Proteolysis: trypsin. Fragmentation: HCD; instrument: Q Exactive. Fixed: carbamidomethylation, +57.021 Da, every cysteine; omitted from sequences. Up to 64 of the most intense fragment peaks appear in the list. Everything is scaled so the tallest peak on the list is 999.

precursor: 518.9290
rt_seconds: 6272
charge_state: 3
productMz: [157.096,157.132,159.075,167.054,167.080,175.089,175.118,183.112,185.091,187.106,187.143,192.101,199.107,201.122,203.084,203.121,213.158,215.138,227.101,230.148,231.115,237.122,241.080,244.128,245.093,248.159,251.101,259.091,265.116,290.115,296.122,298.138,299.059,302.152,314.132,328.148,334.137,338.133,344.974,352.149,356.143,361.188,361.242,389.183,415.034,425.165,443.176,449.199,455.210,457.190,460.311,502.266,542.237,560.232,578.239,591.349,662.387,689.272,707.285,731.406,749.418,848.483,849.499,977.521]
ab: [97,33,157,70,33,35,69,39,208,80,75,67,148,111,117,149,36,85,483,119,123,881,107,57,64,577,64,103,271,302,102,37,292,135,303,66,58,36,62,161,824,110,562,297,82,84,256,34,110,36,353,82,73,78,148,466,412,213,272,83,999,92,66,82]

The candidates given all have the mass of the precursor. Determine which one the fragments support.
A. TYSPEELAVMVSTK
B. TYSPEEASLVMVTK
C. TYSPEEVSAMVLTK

C - TYSPEEVSAMVLTK.

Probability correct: 99%
Ion assignments:
749.418	y(7)
237.122	a(2)
356.143	int(PEE)
248.159	y(2)
361.242	y(3)
227.101	int(PE)
591.349	y(5)
662.387	y(6)
460.311	y(4)
314.132	int(SPE)
290.115	int(SAM)
389.183	int(VSAM)
707.285	b(6)
265.116	b(2)
443.176	int(SPEE)
689.272	b(6)-H2O
185.091	int(SP)
352.149	b(3)
159.075	int(SA)
203.121	int(MV-CO)
199.107	int(PE-CO)
578.239	b(5)
302.152	int(AMV)
231.115	int(MV)
230.148	y(2)-H2O
203.084	int(AM)
455.210	int(PEEV)
241.080	int(EE-H2O)
259.091	int(EE)
296.122	int(SPE-H2O)
157.096	int(SP-CO)
848.483	y(8)
215.138	int(LT)
731.406	y(7)-H2O
977.521	y(9)
187.106	int(VS)
560.232	b(5)-H2O
187.143	int(LT-CO)
251.101	int(YS)
334.137	b(3)-H2O
338.133	int(PEE-H2O)
213.158	int(VL)
175.089	int(AM-CO)
449.199	b(4)
167.080	int(SP-H2O)